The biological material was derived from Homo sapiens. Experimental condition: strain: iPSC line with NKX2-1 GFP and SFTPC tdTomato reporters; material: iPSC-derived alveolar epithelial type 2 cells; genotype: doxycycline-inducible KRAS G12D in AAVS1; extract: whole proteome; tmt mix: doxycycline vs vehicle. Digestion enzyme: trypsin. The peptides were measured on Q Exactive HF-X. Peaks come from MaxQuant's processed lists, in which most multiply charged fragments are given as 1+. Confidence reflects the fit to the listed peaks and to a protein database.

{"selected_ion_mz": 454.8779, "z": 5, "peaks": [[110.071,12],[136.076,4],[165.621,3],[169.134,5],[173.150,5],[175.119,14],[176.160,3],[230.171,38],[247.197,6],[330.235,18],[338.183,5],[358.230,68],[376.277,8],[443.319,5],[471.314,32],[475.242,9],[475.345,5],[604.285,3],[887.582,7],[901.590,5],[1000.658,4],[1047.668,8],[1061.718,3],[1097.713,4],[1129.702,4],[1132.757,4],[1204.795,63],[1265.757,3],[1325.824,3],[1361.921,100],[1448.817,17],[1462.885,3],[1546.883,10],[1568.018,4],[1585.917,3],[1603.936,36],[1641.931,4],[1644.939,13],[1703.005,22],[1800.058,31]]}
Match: [TMT6plex]-QLPVGK[TMT6plex]K[TMT6plex]EVEHYR
ID confidence: confident, 99%
Theoretical neutral mass: 2269.3515 Da; Mass error: +0.7 ppm; Share of listed intensity explained: 53%; Cleavages seen: 9 of 12; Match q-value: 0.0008; Protein: pre-rRNA 2'-O-ribose RNA methyltransferase FTSJ3 (FTSJ3, Q8IY81)
Matched peaks: y1 = 175.12; y2 = 338.18; y3 = 475.24; y4 = 604.29; y9 = 1603.94; y10 = 1703.01; y11 = 1800.06; b1 = 358.23; b2 = 471.31; b8 = 1568.02; y9-18 = 1585.92; a1 = 330.24; a2 = 443.32; internal GK[TMT6plex]K[TMT6plex]E = 901.59; internal PVGK[TMT6plex]K[TMT6plex]E = 1097.71; imm H = 110.07; imm Y = 136.08; intact tag = 230.17